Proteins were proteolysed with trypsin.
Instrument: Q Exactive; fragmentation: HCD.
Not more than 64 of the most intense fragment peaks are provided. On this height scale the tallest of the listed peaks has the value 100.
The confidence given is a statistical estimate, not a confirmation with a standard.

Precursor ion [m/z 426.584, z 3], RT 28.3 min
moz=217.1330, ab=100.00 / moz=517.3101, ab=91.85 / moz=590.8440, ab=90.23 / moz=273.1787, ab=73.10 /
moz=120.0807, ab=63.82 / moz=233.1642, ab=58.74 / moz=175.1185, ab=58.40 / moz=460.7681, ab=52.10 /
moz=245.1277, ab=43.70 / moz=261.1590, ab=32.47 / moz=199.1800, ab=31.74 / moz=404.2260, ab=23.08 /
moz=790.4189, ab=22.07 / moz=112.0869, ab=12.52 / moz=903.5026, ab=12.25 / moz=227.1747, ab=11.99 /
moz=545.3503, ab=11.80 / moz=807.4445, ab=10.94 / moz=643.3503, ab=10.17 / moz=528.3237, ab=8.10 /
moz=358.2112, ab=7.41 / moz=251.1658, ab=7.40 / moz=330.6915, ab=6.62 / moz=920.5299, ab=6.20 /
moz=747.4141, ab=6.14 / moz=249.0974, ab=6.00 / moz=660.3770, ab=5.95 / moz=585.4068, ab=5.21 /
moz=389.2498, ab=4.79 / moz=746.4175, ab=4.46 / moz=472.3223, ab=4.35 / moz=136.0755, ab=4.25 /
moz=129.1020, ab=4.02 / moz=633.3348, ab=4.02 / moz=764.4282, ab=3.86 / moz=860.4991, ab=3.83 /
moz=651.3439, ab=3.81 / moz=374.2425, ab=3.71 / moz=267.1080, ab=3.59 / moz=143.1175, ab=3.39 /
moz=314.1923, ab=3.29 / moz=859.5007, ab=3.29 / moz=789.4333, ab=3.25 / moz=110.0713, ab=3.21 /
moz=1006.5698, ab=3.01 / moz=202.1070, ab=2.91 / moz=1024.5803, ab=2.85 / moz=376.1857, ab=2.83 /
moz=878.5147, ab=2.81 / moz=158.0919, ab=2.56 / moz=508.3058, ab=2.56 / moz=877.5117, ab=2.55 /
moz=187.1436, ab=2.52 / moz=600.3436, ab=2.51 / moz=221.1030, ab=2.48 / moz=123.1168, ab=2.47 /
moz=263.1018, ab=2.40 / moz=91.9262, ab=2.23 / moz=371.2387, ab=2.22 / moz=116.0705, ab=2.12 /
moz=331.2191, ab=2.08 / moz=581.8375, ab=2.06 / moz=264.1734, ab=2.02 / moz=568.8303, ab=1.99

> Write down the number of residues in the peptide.
The peptide is 10 residues long.

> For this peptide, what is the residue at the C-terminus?
Arginine, written R.

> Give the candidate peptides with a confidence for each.
PFIIFDTLRR (0.99)

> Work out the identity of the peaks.
y1 175.1185, y2 331.2191, y4 545.3503, y4 2+ 273.1787, y5 660.3770, y5 2+ 330.6915, y6 807.4445, y6 2+ 404.2260, y7 920.5299, y7 2+ 460.7681, y8 2+ 517.3101, y9 2+ 590.8440, b2 245.1277, b3 358.2112, y1-NH3 158.0919, y2-NH3 314.1923, y4-NH3 528.3237, y4-H2O 2+ 264.1734, y5-NH3 643.3503, y6-H2O 789.4333, y6-NH3 790.4189, y7-NH3 903.5026, y8-H2O 2+ 508.3058, y9-H2O 2+ 581.8375, a2 217.1330, int. II-CO 199.1800, int. II 227.1747, int. FI-CO 233.1642, int. FI 261.1590, int. FD 263.1018, int. TLR 371.2387, int. FII 374.2425, int. IFD 376.1857, Imm-R-NH3 112.0869, Imm-F 120.0807

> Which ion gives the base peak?
The ion observed at m/z 217.1330 is a2. It represents the first 2 residues (PF), charge 1+, minus CO.

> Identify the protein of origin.
Cysteine--tRNA ligase (cysS, A3DH43, Acetivibrio thermocellus), residues 42 to 51.